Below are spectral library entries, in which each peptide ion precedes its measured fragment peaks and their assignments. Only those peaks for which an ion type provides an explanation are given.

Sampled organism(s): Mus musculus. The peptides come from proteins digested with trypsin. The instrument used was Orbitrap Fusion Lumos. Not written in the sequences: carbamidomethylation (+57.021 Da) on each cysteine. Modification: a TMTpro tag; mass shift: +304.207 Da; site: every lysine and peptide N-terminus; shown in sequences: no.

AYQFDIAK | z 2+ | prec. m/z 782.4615
-----
136.077 <180> <immonium Y>
292.132 <94> <YQ internal>
305.215 <432> <whole tag>
348.260 <242> <a1>
376.253 <872> <b1>
451.322 <522> <y1>
511.324 <135> <a2>
522.359 <407> <y2>
539.316 <413> <b2>
554.230 <70> <YQFD internal>
635.445 <310> <y3>
639.389 <140> <a3>
667.377 <482> <b3>
750.479 <219> <y4>
786.449 <90> <a4>
814.444 <190> <b4>
897.544 <145> <y5>
929.472 <1000> <b5>
1025.589 <86> <y6>
1042.562 <214> <b6>
1113.600 <162> <b7>
1188.681 <96> <y7>
-----
Chance of being right: 0.99

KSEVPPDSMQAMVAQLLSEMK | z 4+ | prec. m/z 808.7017
-----
101.072 <238> <immonium Q>
104.054 <254> <immonium M>
305.216 <191> <whole tag>
451.321 <502> <y1>
477.301 <134> <b3++>
526.835 <1000> <b4++>
582.364 <382> <y2>
656.275 <238> <PPDSMQ internal>
681.402 <565> <b7++>
715.914 <313> <b8-H2O++>
724.915 <833> <b8++>
781.437 <376> <b9-H2O++>
790.442 <385> <b9++>
790.943 <460> <b9++ iso1>
798.440 <410> <y4>
854.471 <340> <b10++>
889.990 <504> <b11++>
911.522 <182> <y5>
955.514 <120> <b12++>
1052.668 <198> <b4>
-----
Chance of being right: 0.99

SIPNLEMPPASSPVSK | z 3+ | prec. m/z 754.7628
-----
102.055 <134> <immonium E>
104.053 <194> <immonium M>
169.098 <126> <PA internal>
169.134 <305> <PV-CO internal>
185.092 <82> <SP internal>
195.114 <125> <PP internal>
197.130 <172> <PV internal>
212.104 <225> <PN internal>
266.152 <216> <PPA internal>
305.216 <275> <whole tag>
325.190 <253> <IPN internal>
353.182 <106> <PPAS internal>
392.249 <548> <b1>
451.321 <574> <y1>
477.340 <144> <a2>
487.321 <152> <b2-H2O>
505.332 <1000> <b2>
538.354 <442> <y2>
538.819 <91> <y8++>
587.345 <404> <y9++>
637.422 <113> <y3>
716.430 <924> <b4>
734.475 <617> <y4>
821.508 <126> <y5>
829.520 <198> <b5>
908.536 <132> <y6>
930.560 <93> <a6>
958.555 <524> <b6>
1076.628 <112> <y8>
1089.599 <140> <b7>
1173.689 <124> <y9>
-----
Chance of being right: 0.99

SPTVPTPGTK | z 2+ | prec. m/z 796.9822
-----
392.249 <892> <b1>
451.319 <292> <y1>
552.364 <295> <y2>
590.353 <422> <b3>
661.420 <239> <a4>
689.415 <335> <b4>
706.447 <1000> <y4>
904.548 <537> <y6>
-----
Chance of being right: 0.99

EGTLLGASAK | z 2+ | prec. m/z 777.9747
-----
305.217 <1000> <whole tag>
406.257 <255> <a1>
434.258 <497> <b1>
451.324 <473> <y1>
482.316 <208> <y7++>
522.365 <241> <y2>
574.324 <217> <b3-H2O>
592.325 <382> <b3>
705.410 <449> <b4>
737.447 <401> <y5>
818.502 <442> <b5>
-----
Chance of being right: 0.99